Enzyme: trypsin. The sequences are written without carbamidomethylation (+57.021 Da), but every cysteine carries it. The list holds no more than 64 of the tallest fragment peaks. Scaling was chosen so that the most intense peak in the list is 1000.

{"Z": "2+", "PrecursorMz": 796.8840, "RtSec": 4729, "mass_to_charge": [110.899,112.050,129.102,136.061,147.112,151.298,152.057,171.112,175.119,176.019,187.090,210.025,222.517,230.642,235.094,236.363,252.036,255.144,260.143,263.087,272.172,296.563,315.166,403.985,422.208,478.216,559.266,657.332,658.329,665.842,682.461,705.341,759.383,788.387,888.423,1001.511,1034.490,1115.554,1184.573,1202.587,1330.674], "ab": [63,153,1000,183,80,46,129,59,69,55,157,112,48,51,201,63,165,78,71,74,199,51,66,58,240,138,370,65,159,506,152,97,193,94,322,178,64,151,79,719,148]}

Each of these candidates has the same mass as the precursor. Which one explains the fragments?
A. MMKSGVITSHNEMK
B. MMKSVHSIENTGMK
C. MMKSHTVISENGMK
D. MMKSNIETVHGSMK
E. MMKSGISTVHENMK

Answer: D
Matched fragment ions of the b and y series: 7 for A, 7 for B, 7 for C, 15 for D and 7 for E.

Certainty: 99%
Matched peaks: y1-H2O+ 129.102; y11+ 1202.587; y12++ 665.842; y5+ 559.266; y8+ 888.423; y4+ 422.208; a2+ 235.094; y7+ 759.383; y9+ 1001.511; y6+ 658.329; y10+ 1115.554; y12+ 1330.674; b4+ 478.216; b6+ 705.341; y1+ 147.112; y11-H2O+ 1184.573; b2+ 263.087; y2-H2O+ 260.143; int. SNI 315.166; y12-NH3++ 657.332; b9+ 1034.490